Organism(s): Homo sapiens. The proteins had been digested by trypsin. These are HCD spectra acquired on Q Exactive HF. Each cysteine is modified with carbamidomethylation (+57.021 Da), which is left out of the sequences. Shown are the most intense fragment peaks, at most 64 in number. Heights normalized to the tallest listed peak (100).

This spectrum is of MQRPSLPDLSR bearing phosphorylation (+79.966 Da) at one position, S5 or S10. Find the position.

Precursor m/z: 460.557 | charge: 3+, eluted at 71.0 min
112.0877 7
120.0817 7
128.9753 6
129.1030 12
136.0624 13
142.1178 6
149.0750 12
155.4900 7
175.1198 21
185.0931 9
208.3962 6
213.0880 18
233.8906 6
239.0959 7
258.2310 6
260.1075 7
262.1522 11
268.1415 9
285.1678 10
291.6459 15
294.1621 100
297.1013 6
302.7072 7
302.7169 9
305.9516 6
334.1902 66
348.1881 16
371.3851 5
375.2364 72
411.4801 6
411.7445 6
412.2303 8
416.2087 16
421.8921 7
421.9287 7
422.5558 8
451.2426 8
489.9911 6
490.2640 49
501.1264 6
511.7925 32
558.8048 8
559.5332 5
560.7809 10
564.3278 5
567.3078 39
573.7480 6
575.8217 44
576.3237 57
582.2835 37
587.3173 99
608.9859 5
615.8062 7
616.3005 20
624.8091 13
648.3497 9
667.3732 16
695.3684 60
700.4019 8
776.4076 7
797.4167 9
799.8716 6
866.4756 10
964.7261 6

Site: S5. Peptide: MQRPS[Phospho]LPDLSR. Localization to S5 is in line with y5++ at 294.1621, y3 at 375.2364 and y5 at 587.3173; localization to S10 is not.

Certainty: 0.99
What each peak is: [(112.0877, "R-NH3 immonium"), (175.1198, "y1"), (185.0931, "internal PD-CO"), (213.0880, "internal PD"), (260.1075, "b2"), (262.1522, "y2"), (285.1678, "internal QR"), (291.6459, "b5-H3PO4++"), (294.1621, "y5++"), (348.1881, "b6-H3PO4++"), (375.2364, "y3"), (416.2087, "b3"), (490.2640, "y4"), (511.7925, "y9-H3PO4++"), (560.7809, "y9++"), (575.8217, "y10-H3PO4++"), (576.3237, "y10-H3PO4++ M+1"), (582.2835, "b5-H3PO4"), (587.3173, "y5"), (615.8062, "y10-H2O++"), (616.3005, "y10-NH3++"), (624.8091, "y10++"), (695.3684, "b6-H3PO4"), (700.4019, "y6"), (866.4756, "y8-H3PO4")]